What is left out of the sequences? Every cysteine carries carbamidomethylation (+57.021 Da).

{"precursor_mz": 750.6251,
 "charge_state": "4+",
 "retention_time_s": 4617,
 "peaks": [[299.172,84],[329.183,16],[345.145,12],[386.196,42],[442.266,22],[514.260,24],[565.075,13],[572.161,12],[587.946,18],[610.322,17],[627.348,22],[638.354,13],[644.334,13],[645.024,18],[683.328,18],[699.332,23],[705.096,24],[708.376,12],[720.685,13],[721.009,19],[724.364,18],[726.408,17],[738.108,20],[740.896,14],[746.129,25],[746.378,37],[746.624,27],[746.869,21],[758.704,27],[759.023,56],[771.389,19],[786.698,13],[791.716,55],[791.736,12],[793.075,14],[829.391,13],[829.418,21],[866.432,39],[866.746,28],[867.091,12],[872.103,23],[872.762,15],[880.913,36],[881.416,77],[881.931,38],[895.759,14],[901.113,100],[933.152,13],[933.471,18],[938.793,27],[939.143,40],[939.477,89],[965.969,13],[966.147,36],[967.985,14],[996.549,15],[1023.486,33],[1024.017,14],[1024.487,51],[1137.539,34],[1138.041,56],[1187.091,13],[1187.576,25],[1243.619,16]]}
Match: NALSQIVDIDGIWEGTRDFVACNHLR
Probability correct: 90%
Close rivals: none in contention
Formula: C130H203N39O41S
Precursor error: -0.2 ppm
Explained intensity: 49%
Backbone bonds with an ion: 11 of 25
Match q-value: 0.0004
Precursor neutral mass: 2998.471 Da
Order taken from the database: N1-A2, D8-I9, G11-I12, W13-T16, R17-A21, C22-R26
Annotation: 699.332 y5 | 644.334 y10^2 | 880.913 y14^2 | 965.969 y16^2 | 1023.486 y17^2 | 1137.539 y19^2 | 758.704 y19^3 | 1187.091 y20^2 | 791.716 y20^3 | 1243.619 y21^2 | 829.418 y21^3 | 872.103 y22^3 | 901.113 y23^3 | 938.793 y24^3 | 299.172 b3 | 386.196 b4 | 514.260 b5 | 627.348 b6 | 726.408 b7 | 610.322 b6-NH3 | 746.129 p-H2O^4 | 746.378 p-NH3^4 | 329.183 internal LSQ | 442.266 internal LSQI | 746.624 p-NH3^4 isotope | 746.869 p-NH3^4 2nd isotope | 1138.041 y19^2 isotope

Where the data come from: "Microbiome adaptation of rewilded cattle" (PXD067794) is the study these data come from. Derived from Bos taurus. Experimental condition: material: feces; setting: rewilded free-ranging herd, forest and coastal foraging; extract: microbial cell protein, in-gel tryptic digest. The digesting enzyme was trypsin. Mass spectrometer used: timsTOF Pro.